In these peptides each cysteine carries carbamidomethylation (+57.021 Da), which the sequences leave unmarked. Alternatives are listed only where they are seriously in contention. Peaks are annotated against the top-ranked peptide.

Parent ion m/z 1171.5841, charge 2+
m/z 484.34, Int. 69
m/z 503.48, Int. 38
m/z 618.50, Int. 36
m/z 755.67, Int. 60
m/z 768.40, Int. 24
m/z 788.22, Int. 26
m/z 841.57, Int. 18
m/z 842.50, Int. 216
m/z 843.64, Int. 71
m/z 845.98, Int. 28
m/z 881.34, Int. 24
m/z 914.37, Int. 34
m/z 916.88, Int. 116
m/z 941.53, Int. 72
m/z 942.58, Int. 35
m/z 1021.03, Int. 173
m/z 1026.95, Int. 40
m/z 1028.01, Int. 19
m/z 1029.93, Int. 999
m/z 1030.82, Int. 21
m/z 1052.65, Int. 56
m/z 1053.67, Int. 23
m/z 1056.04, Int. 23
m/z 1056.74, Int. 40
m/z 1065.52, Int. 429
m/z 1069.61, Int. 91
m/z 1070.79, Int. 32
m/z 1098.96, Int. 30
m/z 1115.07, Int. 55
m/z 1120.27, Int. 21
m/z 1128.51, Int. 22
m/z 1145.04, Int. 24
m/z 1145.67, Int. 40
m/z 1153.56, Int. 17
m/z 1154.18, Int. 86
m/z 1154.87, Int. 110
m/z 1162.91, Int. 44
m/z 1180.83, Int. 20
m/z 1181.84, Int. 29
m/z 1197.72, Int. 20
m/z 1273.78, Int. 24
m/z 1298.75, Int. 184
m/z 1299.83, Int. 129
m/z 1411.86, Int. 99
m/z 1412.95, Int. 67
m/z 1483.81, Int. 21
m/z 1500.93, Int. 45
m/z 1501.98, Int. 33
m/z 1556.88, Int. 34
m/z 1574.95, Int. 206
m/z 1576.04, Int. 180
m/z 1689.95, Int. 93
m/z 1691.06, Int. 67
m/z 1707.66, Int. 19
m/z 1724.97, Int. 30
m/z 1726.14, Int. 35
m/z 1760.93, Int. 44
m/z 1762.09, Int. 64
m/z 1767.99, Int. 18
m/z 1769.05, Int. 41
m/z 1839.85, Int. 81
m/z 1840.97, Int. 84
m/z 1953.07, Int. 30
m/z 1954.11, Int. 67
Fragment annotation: y5 (503.48), y6 (618.50), y7 (755.67), b8 (768.40), y14^2+ (788.22), y8 (842.50), y8 iso1 (843.64), b9-NH3 (914.37), y17^2+ (916.88), y9 (941.53), y9 iso1 (942.58), y19^2+ (1029.93), y10-NH3 (1052.65), y10-NH3 iso1 (1053.67), y20^2+ (1065.52), y10 (1069.61), y10 iso1 (1070.79), b11-NH3 (1128.51), b11 (1145.67), y11 (1197.72), b12 (1273.78), y12 (1298.75), y12 iso1 (1299.83), y13 (1411.86), y13 iso1 (1412.95), b14-NH3 (1483.81), b14 (1500.93), b14 iso1 (1501.98), y14-H2O (1556.88), y14 (1574.95), y14 iso1 (1576.04), y15 (1689.95), y15 iso1 (1691.06), b16 (1724.97), b16 iso1 (1726.14), y16 (1760.93), b17 (1839.85), b17 iso1 (1840.97), b18 (1953.07)
Sequences that fit:
1) NVAPEAADYLTQQVSHDLVGSK | 99%
Mods: none; Elemental formula: C101H160N28O36; Error: -0.6 ppm; Share of listed intensity explained: 78%; Bond coverage: 16 of 21; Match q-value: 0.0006

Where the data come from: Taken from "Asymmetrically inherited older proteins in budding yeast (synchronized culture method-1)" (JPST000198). The specimen is from Saccharomyces cerevisiae. The sample: material: mother cells; treatment: alpha-factor synchronization; time: one cell cycle after G1 release; fraction: fraction 4. Digestion: trypsin. The mass spectrometer was LTQ Orbitrap. MS2 resolution: low (0.5 m/z tolerance).